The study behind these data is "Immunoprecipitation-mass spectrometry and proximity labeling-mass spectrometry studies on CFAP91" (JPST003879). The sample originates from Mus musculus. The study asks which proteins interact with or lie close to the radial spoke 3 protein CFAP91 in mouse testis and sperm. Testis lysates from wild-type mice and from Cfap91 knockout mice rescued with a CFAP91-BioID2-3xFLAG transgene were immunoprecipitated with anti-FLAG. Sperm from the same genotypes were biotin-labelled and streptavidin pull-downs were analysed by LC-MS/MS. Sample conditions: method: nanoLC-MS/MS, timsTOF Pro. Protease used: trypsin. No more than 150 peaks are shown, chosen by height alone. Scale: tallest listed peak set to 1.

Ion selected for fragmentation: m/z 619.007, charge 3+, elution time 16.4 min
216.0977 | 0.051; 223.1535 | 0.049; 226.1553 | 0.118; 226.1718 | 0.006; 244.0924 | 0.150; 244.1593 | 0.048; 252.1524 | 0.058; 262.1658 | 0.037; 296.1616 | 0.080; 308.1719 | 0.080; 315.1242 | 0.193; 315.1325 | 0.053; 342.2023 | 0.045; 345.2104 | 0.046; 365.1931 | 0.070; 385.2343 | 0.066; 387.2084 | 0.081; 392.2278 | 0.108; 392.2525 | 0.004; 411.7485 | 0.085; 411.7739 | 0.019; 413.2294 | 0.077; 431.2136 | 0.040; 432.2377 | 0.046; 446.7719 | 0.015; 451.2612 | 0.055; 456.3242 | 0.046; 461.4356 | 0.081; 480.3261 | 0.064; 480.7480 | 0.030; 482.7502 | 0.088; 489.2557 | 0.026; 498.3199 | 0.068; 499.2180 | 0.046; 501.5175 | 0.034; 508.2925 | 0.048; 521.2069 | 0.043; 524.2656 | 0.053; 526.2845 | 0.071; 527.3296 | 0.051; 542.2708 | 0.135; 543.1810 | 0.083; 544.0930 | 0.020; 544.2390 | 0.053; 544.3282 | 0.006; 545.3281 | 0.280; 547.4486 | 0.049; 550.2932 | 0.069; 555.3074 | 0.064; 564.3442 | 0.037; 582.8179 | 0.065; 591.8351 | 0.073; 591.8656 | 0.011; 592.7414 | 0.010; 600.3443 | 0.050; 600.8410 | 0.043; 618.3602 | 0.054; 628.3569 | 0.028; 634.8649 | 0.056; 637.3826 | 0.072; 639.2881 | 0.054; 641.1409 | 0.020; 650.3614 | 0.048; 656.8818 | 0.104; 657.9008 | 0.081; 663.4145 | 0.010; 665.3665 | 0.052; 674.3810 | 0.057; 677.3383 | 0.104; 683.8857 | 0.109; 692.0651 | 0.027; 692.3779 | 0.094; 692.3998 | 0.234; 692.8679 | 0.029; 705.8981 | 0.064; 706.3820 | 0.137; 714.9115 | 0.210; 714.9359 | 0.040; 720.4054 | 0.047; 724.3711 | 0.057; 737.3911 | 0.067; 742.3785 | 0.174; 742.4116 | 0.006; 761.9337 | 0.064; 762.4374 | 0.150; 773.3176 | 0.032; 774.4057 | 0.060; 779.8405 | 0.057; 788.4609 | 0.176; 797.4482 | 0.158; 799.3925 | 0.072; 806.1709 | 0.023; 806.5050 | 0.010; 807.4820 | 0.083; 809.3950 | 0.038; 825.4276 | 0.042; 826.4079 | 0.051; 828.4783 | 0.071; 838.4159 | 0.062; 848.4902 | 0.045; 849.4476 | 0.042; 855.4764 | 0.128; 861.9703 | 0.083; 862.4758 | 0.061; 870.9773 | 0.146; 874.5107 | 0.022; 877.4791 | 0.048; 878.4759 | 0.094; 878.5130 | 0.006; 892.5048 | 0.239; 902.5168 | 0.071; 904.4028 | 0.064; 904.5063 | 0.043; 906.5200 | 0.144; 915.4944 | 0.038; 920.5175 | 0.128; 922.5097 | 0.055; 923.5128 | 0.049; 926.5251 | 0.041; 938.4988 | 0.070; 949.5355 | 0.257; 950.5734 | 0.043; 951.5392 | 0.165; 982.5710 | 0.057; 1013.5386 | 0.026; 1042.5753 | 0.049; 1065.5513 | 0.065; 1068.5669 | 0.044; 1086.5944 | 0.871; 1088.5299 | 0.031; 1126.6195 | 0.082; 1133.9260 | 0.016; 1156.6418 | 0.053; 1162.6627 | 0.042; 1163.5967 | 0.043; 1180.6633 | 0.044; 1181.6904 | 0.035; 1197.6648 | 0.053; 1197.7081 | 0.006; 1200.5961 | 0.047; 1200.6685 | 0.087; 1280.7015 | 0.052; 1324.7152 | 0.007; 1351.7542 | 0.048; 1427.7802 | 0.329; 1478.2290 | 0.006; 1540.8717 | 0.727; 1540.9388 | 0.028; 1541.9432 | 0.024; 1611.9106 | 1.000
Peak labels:
345.2104 y3 +TPK
432.2377 y4 +S
545.3281 y5 +L
692.3998 y6 +F
892.5048 y8 +SL
949.5355 y9 +G
1086.5944 y10 +H
600.3443 y11++ +L
656.8818 y12++ +L
1427.7802 y13 +D
1540.8717 y14 +L
1611.9106 y15 +A
870.9773 y16++ +E
244.0924 b2 +[Carbamidomethyl]-GE
315.1325 b3 +A
1163.5967 b11
226.1553 y2-H2O
674.3810 y6-H2O
788.4609 y7-NH3
874.5107 y8-H2O
1068.5669 y10-H2O
591.8351 y11-NH3++
705.8981 y13-NH3++
761.9337 y14-H2O++
762.4374 y14-NH3++
797.4482 y15-H2O++
861.9703 y16-H2O++
216.0977 a2
308.1719 int. LHG
342.2023 int. LDL
600.8410 y11++ 13C
862.4758 y16-H2O++ 13C
Plausible peptides: {"[Carbamidomethyl]-GEALDLLHGSLFLSTPK": "likely, 80%"}